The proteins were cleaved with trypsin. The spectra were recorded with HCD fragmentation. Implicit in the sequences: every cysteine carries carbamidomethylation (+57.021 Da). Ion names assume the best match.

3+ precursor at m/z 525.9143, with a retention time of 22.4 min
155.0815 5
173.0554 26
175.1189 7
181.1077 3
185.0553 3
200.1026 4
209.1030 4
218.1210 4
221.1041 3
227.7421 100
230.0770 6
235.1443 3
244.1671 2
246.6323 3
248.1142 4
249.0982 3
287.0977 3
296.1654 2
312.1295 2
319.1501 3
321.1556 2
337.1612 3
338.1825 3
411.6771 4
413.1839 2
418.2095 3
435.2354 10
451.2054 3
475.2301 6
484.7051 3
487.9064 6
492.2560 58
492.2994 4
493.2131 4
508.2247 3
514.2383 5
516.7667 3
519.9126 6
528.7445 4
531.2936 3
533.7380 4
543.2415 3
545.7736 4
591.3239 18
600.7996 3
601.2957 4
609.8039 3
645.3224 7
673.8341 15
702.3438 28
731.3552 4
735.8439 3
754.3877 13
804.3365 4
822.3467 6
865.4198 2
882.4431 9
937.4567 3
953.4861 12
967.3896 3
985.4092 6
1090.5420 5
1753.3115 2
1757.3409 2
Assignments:
m/z 175.1189: y1 +R
m/z 338.1825: y2 +Y
m/z 435.2354: y3 +P
m/z 218.1210: y3++
m/z 492.2560: y4 +G
m/z 246.6323: y4++
m/z 591.3239: y5 +V
m/z 296.1654: y5++
m/z 754.3877: y6 +Y
m/z 882.4431: y7 +Q
m/z 953.4861: y8 +A
m/z 1090.5420: y9 +H
m/z 545.7736: y9++
m/z 609.8039: y10++ +Q
m/z 645.3224: y11++ +A
m/z 673.8341: y12++ +G
m/z 702.3438: y13++ +G
m/z 173.0554: b2 +DG
m/z 230.0770: b3 +G
m/z 287.0977: b4 +G
m/z 312.1295: b7++ +AQH
m/z 822.3467: b9 +AQ
m/z 411.6771: b9++
m/z 985.4092: b10 +Y
m/z 493.2131: b10++
m/z 321.1556: y2-NH3
m/z 418.2095: y3-NH3
m/z 475.2301: y4-NH3
m/z 865.4198: y7-NH3
m/z 601.2957: y10-NH3++
m/z 804.3365: b9-H2O
m/z 533.7380: b11-H2O++
m/z 519.9126: parent-H2O+++
m/z 155.0815: int. GP
m/z 181.1077: int. HA-CO
m/z 200.1026: int. AQ
m/z 209.1030: int. HA
m/z 337.1612: int. AQH
Likeliest peptide: DGGGAQHAQYVGPYR
Match confidence: 99%
Mods: none
Monoisotopic mass: 1574.7226 Da
Error: -1.0 ppm
Cleavages seen: 13 of 14